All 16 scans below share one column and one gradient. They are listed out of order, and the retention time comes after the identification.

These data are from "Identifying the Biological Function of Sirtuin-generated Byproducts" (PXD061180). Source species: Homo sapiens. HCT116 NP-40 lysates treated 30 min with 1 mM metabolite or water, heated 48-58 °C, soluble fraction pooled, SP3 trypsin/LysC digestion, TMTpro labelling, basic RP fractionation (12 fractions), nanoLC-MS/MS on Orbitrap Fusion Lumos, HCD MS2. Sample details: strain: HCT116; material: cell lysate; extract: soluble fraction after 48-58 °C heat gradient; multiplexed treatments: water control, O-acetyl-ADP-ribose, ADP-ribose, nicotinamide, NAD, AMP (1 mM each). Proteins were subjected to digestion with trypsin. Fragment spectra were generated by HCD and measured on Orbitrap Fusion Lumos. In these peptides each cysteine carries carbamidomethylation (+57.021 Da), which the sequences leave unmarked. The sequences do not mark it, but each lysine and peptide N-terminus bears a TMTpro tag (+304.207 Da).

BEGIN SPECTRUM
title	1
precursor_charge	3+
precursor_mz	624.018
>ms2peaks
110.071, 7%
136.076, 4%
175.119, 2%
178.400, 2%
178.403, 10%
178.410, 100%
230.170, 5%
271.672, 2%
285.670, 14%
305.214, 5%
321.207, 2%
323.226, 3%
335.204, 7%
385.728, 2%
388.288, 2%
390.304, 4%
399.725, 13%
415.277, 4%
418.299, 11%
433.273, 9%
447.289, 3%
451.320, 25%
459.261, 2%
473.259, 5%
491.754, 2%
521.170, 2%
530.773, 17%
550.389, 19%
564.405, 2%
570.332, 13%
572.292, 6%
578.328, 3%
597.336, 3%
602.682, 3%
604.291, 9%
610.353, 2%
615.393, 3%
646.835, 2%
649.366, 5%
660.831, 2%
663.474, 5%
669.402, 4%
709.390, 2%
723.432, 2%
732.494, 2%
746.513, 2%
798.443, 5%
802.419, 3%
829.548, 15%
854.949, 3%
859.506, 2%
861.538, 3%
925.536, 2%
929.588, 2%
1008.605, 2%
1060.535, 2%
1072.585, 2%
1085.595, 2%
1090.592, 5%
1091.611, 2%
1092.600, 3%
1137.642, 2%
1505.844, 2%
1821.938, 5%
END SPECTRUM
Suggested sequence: QHVEFDM[+15.9949]LVK
ID confidence: high, 99%
Fragment assignments:
  110.071 immonium H
  285.670 b2++
  305.214 tag ion
  335.204 b3++
  399.725 b4++
  433.273 b1
  451.320 y1
  473.259 b5++
  530.773 b6++
  550.389 y2
  570.332 b2
  602.682 parent-CH4SO+++
  604.291 b7++
  660.831 b8++
  663.474 y3
  669.402 b3
  746.513 y4-CH4SO
  798.443 b4
  861.538 y5-CH4SO
  925.536 y5
  1008.605 y6-CH4SO
  1060.535 b6
  1137.642 y7-CH4SO
RT: 38.1 min

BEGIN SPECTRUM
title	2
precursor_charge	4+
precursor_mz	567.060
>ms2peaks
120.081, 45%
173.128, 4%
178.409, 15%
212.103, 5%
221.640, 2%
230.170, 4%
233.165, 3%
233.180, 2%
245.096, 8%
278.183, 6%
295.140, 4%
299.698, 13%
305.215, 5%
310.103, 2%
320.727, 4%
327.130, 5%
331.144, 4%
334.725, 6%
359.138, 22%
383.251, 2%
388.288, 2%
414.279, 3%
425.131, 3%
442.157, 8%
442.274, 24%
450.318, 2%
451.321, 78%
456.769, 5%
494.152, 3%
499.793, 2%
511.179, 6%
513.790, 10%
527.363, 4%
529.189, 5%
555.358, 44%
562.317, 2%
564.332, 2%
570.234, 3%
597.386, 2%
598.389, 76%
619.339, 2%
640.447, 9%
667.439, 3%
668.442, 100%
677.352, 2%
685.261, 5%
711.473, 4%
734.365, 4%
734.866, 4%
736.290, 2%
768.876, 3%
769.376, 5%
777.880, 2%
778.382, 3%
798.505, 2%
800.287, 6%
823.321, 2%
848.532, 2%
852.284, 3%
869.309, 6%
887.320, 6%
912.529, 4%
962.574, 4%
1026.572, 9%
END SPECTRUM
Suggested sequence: HLIPM[+15.9949]NPNDDSLFK
ID confidence: high, 99%
Fragment assignments:
  120.081 immonium F
  212.103 internal NP
  221.640 b1++
  245.096 internal PM[+15.9949]
  278.183 b2++
  299.698 y2++
  305.215 tag ion
  327.130 internal PND
  334.725 b3++
  359.138 internal PM[+15.9949]N
  383.251 b4++
  414.279 a1
  442.157 internal PNDD
  442.274 b1
  451.321 y1
  456.769 b5++
  513.790 b6++
  527.363 a2
  529.189 internal PNDDS
  555.358 b2
  562.317 b7++
  570.234 internal PM[+15.9949]NPN
  598.389 y2
  619.339 b8++
  640.447 a3
  668.442 b3
  677.352 y9++
  685.261 internal PM[+15.9949]NPND
  711.473 y3
  734.365 b10++
  734.866 b10++ 13C
  768.876 b11-H2O++
  769.376 b11-H2O++ 13C
  777.880 b11++
  778.382 b11++ 13C
  798.505 y4
  848.532 b5-CH4SO
  912.529 b5
  962.574 b6-CH4SO
  1026.572 b6
RT: 52.5 min

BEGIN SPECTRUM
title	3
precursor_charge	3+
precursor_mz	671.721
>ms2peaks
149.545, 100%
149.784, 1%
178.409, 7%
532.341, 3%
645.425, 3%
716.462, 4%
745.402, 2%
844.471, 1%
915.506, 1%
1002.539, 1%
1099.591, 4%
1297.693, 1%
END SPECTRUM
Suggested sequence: GVALAPTPSAVVCTLPR
ID confidence: high, 99%
Fragment assignments:
  532.341 b3
  645.425 b4
  716.462 b5
  745.402 y6
  844.471 y7
  915.506 y8
  1002.539 y9
  1099.591 y10
  1297.693 y12
RT: 69.8 min

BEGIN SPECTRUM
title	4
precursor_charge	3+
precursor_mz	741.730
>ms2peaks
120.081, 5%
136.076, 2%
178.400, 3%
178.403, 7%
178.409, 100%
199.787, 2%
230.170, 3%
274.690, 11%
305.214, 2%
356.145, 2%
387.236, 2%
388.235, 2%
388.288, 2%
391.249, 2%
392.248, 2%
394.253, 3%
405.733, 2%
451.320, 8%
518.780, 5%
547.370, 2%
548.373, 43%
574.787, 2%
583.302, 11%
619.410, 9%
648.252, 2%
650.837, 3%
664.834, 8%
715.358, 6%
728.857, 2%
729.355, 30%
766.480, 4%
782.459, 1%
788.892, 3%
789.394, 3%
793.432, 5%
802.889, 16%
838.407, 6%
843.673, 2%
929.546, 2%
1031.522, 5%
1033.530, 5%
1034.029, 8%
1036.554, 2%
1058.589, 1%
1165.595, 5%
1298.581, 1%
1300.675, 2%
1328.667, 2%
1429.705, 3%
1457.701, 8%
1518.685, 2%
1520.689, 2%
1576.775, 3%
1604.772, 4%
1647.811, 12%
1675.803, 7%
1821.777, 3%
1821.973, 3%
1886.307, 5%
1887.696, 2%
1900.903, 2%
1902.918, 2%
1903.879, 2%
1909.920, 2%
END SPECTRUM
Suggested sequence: RWYPEEYEFAPK
ID confidence: high, 99%
Fragment assignments:
  120.081 immonium F
  136.076 immonium Y
  274.690 y2++
  305.214 tag ion
  356.145 internal PEE
  405.733 b3++
  451.320 y1
  518.780 b5++
  548.373 y2
  574.787 b6-NH3++
  583.302 b6++
  619.410 y3
  648.252 internal PEEYE
  664.834 b7++
  729.355 b8++
  766.480 y4
  782.459 a3
  788.892 y10++
  789.394 y10++ 13C
  793.432 b3-NH3
  802.889 b9++
  838.407 b10++
  1036.554 b5
  1058.589 y6
  1165.595 b6
  1328.667 b7
  1429.705 a8
  1457.701 b8
  1576.775 y10
  1604.772 b9
  1647.811 a10
  1675.803 b10
RT: 48.8 min

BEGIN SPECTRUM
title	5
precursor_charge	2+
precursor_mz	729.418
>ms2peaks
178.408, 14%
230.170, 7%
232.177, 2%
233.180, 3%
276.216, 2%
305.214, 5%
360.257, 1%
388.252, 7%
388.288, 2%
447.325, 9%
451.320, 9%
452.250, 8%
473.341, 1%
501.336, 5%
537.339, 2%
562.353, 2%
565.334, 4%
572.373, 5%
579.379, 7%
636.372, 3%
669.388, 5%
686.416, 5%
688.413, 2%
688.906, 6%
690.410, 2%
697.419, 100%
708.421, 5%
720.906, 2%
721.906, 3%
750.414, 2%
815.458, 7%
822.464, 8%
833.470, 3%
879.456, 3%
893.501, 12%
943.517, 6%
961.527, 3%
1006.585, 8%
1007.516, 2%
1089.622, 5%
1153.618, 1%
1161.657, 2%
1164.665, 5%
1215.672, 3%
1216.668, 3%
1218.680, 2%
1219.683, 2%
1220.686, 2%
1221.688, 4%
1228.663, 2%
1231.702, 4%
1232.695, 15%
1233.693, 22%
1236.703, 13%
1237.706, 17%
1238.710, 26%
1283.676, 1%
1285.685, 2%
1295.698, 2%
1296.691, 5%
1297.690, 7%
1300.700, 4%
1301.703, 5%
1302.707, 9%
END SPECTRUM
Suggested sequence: M[+15.9949]IANEQK
ID confidence: high, 99%
Fragment assignments:
  305.214 tag ion
  451.320 y1
  452.250 b1
  501.336 b2-CH4SO
  537.339 a2
  562.353 y2-NH3
  565.334 b2
  572.373 b3-CH4SO
  579.379 y2
  636.372 b3
  686.416 b4-CH4SO
  690.410 y3-H2O
  697.419 parent-CH4SO++
  708.421 y3
  720.906 parent-NH3++
  750.414 b4
  815.458 b5-CH4SO
  822.464 y4
  879.456 b5
  893.501 y5
  943.517 b6-CH4SO
  1006.585 y6
  1007.516 b6
RT: 11.5 min

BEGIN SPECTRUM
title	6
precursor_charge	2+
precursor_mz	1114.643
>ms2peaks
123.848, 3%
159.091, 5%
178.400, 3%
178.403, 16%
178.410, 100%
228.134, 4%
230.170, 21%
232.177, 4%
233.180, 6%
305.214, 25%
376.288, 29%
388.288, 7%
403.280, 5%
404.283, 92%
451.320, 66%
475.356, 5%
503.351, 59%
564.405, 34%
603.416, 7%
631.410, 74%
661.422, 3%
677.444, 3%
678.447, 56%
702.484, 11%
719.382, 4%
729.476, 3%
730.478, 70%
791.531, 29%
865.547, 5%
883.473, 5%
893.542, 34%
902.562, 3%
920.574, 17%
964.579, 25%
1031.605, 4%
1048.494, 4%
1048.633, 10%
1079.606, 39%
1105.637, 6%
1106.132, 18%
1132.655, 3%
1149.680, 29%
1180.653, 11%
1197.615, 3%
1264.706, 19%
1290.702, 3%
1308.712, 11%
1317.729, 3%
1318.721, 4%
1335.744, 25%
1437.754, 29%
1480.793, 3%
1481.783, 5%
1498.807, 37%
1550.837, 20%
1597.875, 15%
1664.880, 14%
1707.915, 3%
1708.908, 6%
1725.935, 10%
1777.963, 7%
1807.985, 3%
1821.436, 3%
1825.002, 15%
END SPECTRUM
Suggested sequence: VVQVYADTQEINLK
ID confidence: high, 99%
Fragment assignments:
  228.134 internal VQ
  305.214 tag ion
  376.288 a1
  404.283 b1
  451.320 y1
  475.356 a2
  503.351 b2
  564.405 y2
  603.416 a3
  631.410 b3
  661.422 y3-NH3
  678.447 y3
  702.484 a4
  730.478 b4
  791.531 y4
  865.547 a5
  893.542 b5
  902.562 y5-H2O
  920.574 y5
  964.579 b6
  1031.605 y6-NH3
  1048.633 y6
  1079.606 b7
  1105.637 parent-H2O++
  1106.132 parent-NH3++
  1132.655 y7-NH3
  1149.680 y7
  1180.653 b8
  1264.706 y8
  1290.702 b9-H2O
  1308.712 b9
  1317.729 y9-H2O
  1318.721 y9-NH3
  1335.744 y9
  1437.754 b10
  1480.793 y10-H2O
  1481.783 y10-NH3
  1498.807 y10
  1550.837 b11
  1597.875 y11
  1664.880 b12
  1707.915 y12-H2O
  1708.908 y12-NH3
  1725.935 y12
  1777.963 b13
  1807.985 y13-NH3
  1825.002 y13
RT: 67.2 min

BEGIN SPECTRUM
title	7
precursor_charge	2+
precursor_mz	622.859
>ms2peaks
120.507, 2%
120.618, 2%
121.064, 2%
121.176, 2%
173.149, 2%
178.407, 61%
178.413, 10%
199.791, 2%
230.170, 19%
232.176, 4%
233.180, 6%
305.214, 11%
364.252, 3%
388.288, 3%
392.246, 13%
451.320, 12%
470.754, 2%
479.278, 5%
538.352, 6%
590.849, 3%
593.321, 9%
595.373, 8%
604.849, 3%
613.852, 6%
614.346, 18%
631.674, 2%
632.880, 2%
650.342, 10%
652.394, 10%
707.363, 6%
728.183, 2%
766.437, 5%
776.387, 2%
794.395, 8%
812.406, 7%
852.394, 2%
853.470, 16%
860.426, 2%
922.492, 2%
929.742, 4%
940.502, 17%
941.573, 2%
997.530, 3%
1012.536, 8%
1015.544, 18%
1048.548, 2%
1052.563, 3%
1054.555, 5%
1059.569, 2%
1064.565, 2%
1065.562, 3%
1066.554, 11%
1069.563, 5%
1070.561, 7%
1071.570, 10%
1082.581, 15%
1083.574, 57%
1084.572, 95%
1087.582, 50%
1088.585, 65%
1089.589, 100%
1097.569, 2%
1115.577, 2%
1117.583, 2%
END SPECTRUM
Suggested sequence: SSNGGSK
ID confidence: high, 99%
Fragment assignments:
  305.214 tag ion
  364.252 a1
  392.246 b1
  451.320 y1
  479.278 b2
  538.352 y2
  593.321 b3
  595.373 y3
  613.852 parent-H2O++
  614.346 parent-NH3++
  650.342 b4
  652.394 y4
  707.363 b5
  766.437 y5
  776.387 b6-H2O
  794.395 b6
  853.470 y6
RT: 8.9 min

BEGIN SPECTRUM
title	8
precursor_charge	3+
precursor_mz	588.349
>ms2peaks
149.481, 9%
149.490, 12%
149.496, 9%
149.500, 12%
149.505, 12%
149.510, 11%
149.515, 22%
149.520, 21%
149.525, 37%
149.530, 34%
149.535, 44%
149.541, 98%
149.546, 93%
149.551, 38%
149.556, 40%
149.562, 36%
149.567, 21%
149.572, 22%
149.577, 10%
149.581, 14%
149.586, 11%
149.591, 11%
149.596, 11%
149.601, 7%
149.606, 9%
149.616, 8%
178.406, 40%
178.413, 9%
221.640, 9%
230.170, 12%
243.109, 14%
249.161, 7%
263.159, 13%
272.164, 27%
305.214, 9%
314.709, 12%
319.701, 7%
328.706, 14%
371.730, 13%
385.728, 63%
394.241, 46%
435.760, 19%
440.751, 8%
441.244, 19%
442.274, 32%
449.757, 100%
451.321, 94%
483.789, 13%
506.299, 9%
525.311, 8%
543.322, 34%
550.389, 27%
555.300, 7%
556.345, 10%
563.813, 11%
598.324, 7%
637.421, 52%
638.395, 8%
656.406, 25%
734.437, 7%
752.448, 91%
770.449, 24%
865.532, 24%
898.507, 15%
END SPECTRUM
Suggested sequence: HTLNQIDSVK
ID confidence: high, 99%
Fragment assignments:
  221.640 b1++
  243.109 internal NQ
  263.159 b2-H2O++
  272.164 b2++
  305.214 tag ion
  319.701 b3-H2O++
  328.706 b3++
  385.728 b4++
  440.751 b5-H2O++
  441.244 b5-NH3++
  442.274 b1
  449.757 b5++
  451.321 y1
  506.299 b6++
  525.311 b2-H2O
  543.322 b2
  550.389 y2
  555.300 b7-NH3++
  563.813 b7++
  598.324 b8-H2O++
  637.421 y3
  638.395 b3-H2O
  656.406 b3
  734.437 y4-H2O
  752.448 y4
  770.449 b4
  865.532 y5
  898.507 b5
RT: 19.2 min

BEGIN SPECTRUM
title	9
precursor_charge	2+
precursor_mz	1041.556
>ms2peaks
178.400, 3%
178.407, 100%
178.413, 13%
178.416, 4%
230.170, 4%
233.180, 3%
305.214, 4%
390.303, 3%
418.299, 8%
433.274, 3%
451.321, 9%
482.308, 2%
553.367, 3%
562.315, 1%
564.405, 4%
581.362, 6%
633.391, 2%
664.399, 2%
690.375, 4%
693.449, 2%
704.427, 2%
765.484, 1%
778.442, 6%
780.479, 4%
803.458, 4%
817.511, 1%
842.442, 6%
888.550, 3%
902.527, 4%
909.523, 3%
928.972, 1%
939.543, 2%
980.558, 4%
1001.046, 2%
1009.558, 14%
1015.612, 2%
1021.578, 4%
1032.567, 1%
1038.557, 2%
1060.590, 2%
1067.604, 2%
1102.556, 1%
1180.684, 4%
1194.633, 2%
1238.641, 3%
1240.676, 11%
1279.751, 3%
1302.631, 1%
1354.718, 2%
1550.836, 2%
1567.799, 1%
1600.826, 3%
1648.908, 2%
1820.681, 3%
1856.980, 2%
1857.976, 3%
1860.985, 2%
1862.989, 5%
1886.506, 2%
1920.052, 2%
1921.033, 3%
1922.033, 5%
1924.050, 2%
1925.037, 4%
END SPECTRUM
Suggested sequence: LYM[+15.9949]NPYAESELK
ID confidence: high, 99%
Fragment assignments:
  305.214 tag ion
  390.303 a1
  418.299 b1
  451.321 y1
  553.367 a2
  564.405 y2
  581.362 b2
  664.399 b3-CH4SO
  693.449 y3
  778.442 b4-CH4SO
  780.479 y4
  842.442 b4
  909.523 y5
  980.558 y6
  1009.558 parent-CH4SO++
  1038.557 b6-CH4SO
  1102.556 b6
  1238.641 b8-CH4SO
  1240.676 y8
  1302.631 b8
  1354.718 y9
  1567.799 b11-CH4SO
  1600.826 y11-CH4SO
RT: 45.8 min

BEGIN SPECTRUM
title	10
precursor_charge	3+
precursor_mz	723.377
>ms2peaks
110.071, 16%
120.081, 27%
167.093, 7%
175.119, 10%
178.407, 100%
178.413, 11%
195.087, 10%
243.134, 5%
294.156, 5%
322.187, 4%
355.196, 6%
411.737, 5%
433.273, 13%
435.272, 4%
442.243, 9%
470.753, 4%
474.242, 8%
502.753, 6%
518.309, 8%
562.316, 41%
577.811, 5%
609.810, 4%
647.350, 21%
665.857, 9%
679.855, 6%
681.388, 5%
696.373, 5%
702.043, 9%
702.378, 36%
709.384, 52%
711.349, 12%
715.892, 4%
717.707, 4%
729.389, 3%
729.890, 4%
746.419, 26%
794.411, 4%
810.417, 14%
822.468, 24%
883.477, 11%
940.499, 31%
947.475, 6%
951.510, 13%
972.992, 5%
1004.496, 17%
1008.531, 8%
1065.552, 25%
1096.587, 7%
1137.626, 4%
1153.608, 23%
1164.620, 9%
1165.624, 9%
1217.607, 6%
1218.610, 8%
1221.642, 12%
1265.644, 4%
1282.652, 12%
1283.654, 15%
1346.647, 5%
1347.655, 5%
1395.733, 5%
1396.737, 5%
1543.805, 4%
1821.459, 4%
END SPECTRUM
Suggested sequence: QEFLEGGVGHVEM[+15.9949]LFR
ID confidence: high, 99%
Fragment assignments:
  110.071 immonium H
  120.081 immonium F
  167.093 internal GH-CO
  175.119 y1
  195.087 internal GH
  243.134 internal LE
  294.156 internal VGH
  322.187 y2
  433.273 b1
  435.272 y3
  442.243 y7-CH4SO++
  470.753 y8-CH4SO++
  474.242 y7++
  502.753 y8++
  518.309 y4-CH4SO
  562.316 b2
  647.350 y5-CH4SO
  679.855 b10++
  681.388 a3
  702.043 parent-CH4SO+++
  709.384 b3
  711.349 y5
  729.389 b11++
  729.890 b11++ 13C
  746.419 y6-CH4SO
  810.417 y6
  822.468 b4
  883.477 y7-CH4SO
  940.499 y8-CH4SO
  947.475 y7
  951.510 b5
  1004.496 y8
  1008.531 b6
  1065.552 b7
  1096.587 y10-CH4SO
  1153.608 y11-CH4SO
  1164.620 b8
  1165.624 b8 13C
  1217.607 y11
  1218.610 y11 13C
  1221.642 b9
  1282.652 y12-CH4SO
  1283.654 y12-CH4SO 13C
  1346.647 y12
  1347.655 y12 13C
  1395.733 y13-CH4SO
  1396.737 y13-CH4SO 13C
RT: 78.8 min

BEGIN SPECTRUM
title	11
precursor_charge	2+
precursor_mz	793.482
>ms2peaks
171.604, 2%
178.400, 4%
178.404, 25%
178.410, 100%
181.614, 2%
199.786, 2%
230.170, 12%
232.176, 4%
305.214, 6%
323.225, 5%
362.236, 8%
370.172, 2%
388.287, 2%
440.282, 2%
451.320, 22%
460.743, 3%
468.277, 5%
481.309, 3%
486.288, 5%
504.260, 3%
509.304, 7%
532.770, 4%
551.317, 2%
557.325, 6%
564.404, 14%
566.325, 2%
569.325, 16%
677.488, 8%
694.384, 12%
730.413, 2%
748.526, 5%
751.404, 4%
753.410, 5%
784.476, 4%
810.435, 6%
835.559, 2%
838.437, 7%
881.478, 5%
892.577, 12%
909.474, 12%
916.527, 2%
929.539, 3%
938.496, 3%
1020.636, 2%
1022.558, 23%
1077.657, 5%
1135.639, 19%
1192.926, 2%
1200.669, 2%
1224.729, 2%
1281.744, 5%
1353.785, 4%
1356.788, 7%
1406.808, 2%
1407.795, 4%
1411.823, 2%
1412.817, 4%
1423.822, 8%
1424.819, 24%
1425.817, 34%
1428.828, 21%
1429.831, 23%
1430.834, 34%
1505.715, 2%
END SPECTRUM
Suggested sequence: GFGQGSALLK
ID confidence: high, 99%
Fragment assignments:
  305.214 tag ion
  362.236 b1
  451.320 y1
  481.309 a2
  509.304 b2
  564.404 y2
  566.325 b3
  677.488 y3
  694.384 b4
  748.526 y4
  751.404 b5
  784.476 parent-H2O++
  835.559 y5
  838.437 b6
  881.478 a7
  892.577 y6
  909.474 b7
  1020.636 y7
  1022.558 b8
  1077.657 y8
  1135.639 b9
  1224.729 y9
RT: 46.8 min

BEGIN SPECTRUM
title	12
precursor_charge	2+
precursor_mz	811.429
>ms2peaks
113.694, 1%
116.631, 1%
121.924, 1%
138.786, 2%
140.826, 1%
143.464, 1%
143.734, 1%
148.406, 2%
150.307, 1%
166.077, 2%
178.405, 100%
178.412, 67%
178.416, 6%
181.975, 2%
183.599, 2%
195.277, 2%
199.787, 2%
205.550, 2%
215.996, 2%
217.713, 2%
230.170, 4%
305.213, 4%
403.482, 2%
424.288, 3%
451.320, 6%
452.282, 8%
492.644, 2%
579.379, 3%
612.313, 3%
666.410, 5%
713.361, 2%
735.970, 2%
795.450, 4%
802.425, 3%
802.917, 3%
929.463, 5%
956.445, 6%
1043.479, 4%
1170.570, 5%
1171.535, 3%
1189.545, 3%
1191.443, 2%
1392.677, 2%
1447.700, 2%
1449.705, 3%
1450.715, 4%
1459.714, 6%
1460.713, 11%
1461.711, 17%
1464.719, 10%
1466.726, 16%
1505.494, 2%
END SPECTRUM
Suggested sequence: FCTNESQK
ID confidence: high, 99%
Fragment assignments:
  305.213 tag ion
  424.288 a1
  451.320 y1
  452.282 b1
  579.379 y2
  612.313 b2
  666.410 y3
  713.361 b3
  795.450 y4
  802.425 parent-H2O++
  802.917 parent-NH3++
  956.445 b5
  1043.479 b6
  1170.570 y7
  1171.535 b7
RT: 13.2 min

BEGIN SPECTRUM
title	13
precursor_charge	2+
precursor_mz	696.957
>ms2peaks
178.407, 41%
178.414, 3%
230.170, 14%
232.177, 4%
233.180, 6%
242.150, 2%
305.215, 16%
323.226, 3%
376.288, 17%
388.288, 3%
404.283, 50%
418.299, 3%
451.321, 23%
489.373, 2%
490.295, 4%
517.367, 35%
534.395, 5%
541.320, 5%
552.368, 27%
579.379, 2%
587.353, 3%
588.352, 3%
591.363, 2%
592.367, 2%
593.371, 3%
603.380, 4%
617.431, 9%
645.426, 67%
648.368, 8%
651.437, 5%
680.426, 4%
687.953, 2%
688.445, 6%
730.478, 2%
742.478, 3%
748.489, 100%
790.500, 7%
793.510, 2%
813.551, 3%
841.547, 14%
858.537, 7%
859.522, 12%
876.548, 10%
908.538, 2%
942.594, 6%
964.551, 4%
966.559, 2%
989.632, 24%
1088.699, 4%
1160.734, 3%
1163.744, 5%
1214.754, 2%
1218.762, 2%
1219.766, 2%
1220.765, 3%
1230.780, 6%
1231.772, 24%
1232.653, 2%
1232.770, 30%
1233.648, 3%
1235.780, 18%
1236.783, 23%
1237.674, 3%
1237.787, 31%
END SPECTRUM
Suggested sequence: VLQPVTK
ID confidence: high, 99%
Fragment assignments:
  242.150 internal LQ
  305.215 tag ion
  376.288 a1
  404.283 b1
  451.321 y1
  489.373 a2
  517.367 b2
  552.368 y2
  617.431 a3
  645.426 b3
  651.437 y3
  687.953 parent-H2O++
  688.445 parent-NH3++
  730.478 y4-H2O
  742.478 b4
  748.489 y4
  813.551 a5
  841.547 b5
  858.537 y5-H2O
  859.522 y5-NH3
  876.548 y5
  942.594 b6
  989.632 y6
RT: 31.7 min

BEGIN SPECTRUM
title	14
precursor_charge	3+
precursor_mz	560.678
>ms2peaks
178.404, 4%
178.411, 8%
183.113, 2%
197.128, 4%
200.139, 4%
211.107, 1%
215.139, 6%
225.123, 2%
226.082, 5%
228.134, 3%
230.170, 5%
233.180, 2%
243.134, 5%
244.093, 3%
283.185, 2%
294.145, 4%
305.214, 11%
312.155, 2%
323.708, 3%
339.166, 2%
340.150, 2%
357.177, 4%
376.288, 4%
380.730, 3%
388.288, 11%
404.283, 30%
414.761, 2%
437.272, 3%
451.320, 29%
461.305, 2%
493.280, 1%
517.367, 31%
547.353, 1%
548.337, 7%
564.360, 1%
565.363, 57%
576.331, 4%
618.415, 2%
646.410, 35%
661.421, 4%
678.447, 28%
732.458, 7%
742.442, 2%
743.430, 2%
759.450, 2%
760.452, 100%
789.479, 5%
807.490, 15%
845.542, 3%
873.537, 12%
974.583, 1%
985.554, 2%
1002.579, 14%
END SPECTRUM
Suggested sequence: VLENIELNK
ID confidence: high, 99%
Fragment assignments:
  200.139 internal NI-CO
  215.139 internal LE-CO
  225.123 internal LE-H2O
  226.082 internal EN-H2O
  228.134 internal NI
  243.134 internal LE
  244.093 internal EN
  283.185 y2++
  305.214 tag ion
  339.166 internal LEN-H2O
  357.177 internal LEN
  376.288 a1
  404.283 b1
  451.320 y1
  517.367 b2
  547.353 y2-H2O
  548.337 y2-NH3
  565.363 y2
  618.415 a3
  646.410 b3
  661.421 y3-NH3
  678.447 y3
  732.458 a4
  742.442 b4-H2O
  743.430 b4-NH3
  760.452 b4
  789.479 y4-H2O
  807.490 y4
  845.542 a5
  873.537 b5
  974.583 a6
  985.554 b6-NH3
  1002.579 b6
RT: 61.9 min

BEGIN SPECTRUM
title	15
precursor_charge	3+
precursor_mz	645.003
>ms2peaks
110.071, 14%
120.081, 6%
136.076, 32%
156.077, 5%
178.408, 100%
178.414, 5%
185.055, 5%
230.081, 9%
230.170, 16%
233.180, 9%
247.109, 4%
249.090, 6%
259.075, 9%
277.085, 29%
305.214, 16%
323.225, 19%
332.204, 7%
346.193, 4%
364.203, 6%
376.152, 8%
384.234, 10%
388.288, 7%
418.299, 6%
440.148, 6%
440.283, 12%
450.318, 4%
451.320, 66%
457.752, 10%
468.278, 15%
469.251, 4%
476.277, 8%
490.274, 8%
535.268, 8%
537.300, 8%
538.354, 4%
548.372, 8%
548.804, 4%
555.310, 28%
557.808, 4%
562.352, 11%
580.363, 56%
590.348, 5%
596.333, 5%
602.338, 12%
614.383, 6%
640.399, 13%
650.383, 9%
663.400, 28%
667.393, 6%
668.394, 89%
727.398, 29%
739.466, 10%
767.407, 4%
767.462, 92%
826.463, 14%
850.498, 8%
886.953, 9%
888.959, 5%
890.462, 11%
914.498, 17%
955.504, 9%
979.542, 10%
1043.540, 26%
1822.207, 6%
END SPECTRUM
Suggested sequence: YSLVM[+15.9949]EYM[+15.9949]EK
ID confidence: high, 99%
Fragment assignments:
  136.076 immonium Y
  249.090 internal M[+15.9949]E-CO
  259.075 internal M[+15.9949]E-H2O
  277.085 internal M[+15.9949]E
  305.214 tag ion
  332.204 y3-CH4SO++
  364.203 y3++
  376.152 internal VM[+15.9949]E
  440.148 internal M[+15.9949]EY
  440.283 a1
  451.320 y1
  468.278 b1
  537.300 b2-H2O
  555.310 b2
  562.352 y2-H2O
  580.363 y2
  640.399 a3
  650.383 b3-H2O
  663.400 y3-CH4SO
  668.394 b3
  727.398 y3
  739.466 a4
  767.462 b4
  826.463 y4-CH4SO
  850.498 b5-CH4SO
  890.462 y4
  914.498 b5
  955.504 y5-CH4SO
  979.542 b6-CH4SO
  1043.540 b6
RT: 42.9 min

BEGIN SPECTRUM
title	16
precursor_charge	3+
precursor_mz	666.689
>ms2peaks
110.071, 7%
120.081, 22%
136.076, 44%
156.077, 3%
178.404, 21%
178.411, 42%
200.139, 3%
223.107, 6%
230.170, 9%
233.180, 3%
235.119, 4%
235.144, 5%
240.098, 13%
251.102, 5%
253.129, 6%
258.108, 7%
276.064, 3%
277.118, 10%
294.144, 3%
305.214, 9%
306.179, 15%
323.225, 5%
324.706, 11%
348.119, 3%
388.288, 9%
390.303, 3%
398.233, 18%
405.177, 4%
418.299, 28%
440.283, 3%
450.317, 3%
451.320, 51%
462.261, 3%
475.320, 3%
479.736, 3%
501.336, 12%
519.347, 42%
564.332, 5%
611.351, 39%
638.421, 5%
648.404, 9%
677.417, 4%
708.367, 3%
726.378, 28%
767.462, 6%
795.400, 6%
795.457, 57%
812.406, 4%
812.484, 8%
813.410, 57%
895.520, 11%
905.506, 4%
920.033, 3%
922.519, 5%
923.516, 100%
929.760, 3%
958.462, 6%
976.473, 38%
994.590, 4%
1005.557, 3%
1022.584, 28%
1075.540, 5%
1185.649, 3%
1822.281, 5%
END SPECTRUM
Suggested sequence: LTFEQVYSDCK
ID confidence: high, 99%
Fragment assignments:
  120.081 immonium F
  136.076 immonium Y
  223.107 internal YS-CO
  240.098 internal EQ-H2O
  251.102 internal YS
  258.108 internal EQ
  276.064 internal DC
  277.118 internal FE
  305.214 tag ion
  306.179 y2++
  390.303 a1
  405.177 internal FEQ
  418.299 b1
  451.320 y1
  479.736 y5-H2O++
  501.336 b2-H2O
  519.347 b2
  611.351 y2
  638.421 a3
  648.404 b3-H2O
  708.367 y3-H2O
  726.378 y3
  767.462 a4
  795.400 y4-H2O
  795.457 b4
  813.410 y4
  895.520 a5
  905.506 b5-H2O
  923.516 b5
  958.462 y5-H2O
  976.473 y5
  994.590 a6
  1005.557 b6-NH3
  1022.584 b6
  1075.540 y6
  1185.649 b7
RT: 53.2 min